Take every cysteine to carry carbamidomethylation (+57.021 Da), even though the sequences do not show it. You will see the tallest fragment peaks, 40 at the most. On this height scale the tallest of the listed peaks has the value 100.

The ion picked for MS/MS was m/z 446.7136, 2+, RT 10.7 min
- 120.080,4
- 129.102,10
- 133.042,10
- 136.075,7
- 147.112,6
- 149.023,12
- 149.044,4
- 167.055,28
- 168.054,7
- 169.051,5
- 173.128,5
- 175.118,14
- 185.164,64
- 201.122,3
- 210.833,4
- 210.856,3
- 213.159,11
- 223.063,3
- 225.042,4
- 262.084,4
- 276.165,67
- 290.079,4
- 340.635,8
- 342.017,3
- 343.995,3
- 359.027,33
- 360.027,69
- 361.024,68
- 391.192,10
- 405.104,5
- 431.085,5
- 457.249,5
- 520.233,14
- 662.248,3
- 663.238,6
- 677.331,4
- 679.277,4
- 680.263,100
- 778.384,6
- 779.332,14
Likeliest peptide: IVCEDTR
Chance of being right: 99%
Could also be: none in contention
Precursor mass error: +0.7 ppm; Bond coverage: 6 of 6; Protein: Uncharacterized protein LOC116305581 (LOC116305581, A0A6P8J0A0); Protein positions: 133-139; Measured neutral mass: 891.413 Da; Order not fixed by the main ion series: none
Labelled peaks:
133.042,Imm-C(cam)
175.118,y1
185.164,a2
213.159,b2
262.084,int. CE-CO
276.165,y2
290.079,int. CE
340.635,y5++
391.192,y3
405.104,int. CED
520.233,y4
662.248,y5-H2O
663.238,y5-NH3
680.263,y5
779.332,y6

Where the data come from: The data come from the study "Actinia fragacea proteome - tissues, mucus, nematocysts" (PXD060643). The sample under study is from Actinia fragacea. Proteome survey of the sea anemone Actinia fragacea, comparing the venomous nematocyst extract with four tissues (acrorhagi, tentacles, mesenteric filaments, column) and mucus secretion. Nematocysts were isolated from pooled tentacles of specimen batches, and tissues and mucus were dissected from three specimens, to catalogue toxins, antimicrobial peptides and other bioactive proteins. The sample: extract: SDT buffer protein extract, trypsin digest. The protein sample was treated with trypsin for digestion. Measurements were performed with Q Exactive HF as the instrument.